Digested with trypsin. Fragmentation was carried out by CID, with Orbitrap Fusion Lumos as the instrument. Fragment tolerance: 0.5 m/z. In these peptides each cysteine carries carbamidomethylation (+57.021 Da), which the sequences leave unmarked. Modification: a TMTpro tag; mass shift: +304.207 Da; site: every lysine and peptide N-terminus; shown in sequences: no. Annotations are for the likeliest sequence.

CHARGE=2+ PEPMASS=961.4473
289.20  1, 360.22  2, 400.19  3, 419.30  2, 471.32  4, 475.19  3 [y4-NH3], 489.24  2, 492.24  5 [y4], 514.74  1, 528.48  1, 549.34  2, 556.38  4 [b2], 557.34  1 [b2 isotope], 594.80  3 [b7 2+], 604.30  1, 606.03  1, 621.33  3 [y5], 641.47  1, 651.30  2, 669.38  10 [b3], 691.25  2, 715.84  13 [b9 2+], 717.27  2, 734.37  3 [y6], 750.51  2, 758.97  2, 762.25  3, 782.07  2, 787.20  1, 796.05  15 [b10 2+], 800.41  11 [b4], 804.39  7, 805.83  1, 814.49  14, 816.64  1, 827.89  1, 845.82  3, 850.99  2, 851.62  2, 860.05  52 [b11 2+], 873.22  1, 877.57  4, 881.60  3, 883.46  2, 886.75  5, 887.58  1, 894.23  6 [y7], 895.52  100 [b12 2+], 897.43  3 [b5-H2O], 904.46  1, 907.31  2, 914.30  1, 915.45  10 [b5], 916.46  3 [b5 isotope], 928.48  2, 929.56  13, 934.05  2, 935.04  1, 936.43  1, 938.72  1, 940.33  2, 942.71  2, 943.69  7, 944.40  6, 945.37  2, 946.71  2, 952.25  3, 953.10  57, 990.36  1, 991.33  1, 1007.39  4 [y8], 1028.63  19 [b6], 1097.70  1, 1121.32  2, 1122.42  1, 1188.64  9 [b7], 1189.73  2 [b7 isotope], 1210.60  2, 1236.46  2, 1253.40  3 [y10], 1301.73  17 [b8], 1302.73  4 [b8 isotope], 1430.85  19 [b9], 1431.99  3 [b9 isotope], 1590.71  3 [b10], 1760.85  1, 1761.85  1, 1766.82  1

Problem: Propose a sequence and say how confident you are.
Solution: {"NHIMDLCIECQAN": 0.99}

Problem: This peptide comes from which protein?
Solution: E3 ubiquitin-protein ligase RBX1 (RBX1, P62877), residues 47 to 59.

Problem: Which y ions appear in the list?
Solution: y4, y5, y6, y7, y8 and y10.

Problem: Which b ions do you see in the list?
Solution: b2, b3, b4, b5, b6, b7, b8, b9, b10, b11 and b12.